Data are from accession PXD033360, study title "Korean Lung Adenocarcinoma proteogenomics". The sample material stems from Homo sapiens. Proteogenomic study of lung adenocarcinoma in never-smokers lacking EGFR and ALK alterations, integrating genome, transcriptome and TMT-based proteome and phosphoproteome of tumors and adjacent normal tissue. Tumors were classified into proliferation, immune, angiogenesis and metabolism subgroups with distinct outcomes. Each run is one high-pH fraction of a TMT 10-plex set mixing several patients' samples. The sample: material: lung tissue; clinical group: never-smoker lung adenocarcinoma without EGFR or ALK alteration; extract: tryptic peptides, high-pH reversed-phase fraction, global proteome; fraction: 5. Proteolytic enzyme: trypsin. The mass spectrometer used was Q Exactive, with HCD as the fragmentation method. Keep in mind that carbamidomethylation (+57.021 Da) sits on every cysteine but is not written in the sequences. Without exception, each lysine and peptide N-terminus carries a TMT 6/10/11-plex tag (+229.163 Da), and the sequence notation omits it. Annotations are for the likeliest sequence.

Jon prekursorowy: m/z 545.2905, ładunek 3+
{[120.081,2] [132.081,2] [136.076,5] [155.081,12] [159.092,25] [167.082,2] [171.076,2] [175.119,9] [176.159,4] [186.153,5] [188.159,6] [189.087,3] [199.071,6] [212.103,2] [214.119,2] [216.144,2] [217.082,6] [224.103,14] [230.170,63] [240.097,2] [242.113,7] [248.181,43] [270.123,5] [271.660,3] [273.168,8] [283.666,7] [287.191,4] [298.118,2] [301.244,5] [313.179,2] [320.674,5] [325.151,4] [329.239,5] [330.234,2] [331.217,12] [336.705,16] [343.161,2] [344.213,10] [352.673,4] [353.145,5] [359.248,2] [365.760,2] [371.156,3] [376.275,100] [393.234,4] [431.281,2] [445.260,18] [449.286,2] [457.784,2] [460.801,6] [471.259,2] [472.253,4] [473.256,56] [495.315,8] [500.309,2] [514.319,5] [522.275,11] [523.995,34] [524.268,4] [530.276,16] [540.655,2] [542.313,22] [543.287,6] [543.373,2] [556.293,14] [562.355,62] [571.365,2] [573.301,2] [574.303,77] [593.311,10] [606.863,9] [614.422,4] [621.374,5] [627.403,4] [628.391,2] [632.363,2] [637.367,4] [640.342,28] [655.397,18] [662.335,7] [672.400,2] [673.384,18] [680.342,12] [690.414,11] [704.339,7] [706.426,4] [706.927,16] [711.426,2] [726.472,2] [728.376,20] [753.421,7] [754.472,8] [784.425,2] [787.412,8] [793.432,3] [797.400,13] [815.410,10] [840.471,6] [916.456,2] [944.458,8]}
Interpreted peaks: {"155.081": "PG internal", "159.092": "imm. W", "189.087": "SE-CO internal", "199.071": "SE-H2O internal", "217.082": "SE internal", "224.103": "PGS-H2O internal", "230.170": "intact tag", "242.113": "PGS internal", "273.168": "y2-NH3++", "287.191": "b1", "343.161": "TPGS internal", "344.213": "b2", "359.248": "y1-NH3", "371.156": "PGSE internal", "376.275": "y1", "445.260": "a3", "473.256": "b3", "522.275": "y7-NH3++", "556.293": "b4-H2O", "562.355": "y2", "574.303": "b4", "672.400": "y3-H2O", "673.384": "y3-NH3", "690.414": "y3", "728.376": "b6", "787.412": "a7", "797.400": "b7-H2O", "815.410": "b7", "916.456": "a8", "944.458": "b8"}
Peptide candidates: {"GGETPGSEQWK": 0.99}
PTMs: only the fixed ones; Precursor error: -1.0 ppm; Share of listed intensity explained: 56%; Cleavages seen: 9 of 10; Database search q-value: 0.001; From protein: C-Jun-amino-terminal kinase-interacting protein 4 (SPAG9, O60271); Protein positions: 223-233; Organism: Homo sapiens; Neutral mass: 1632.850 Da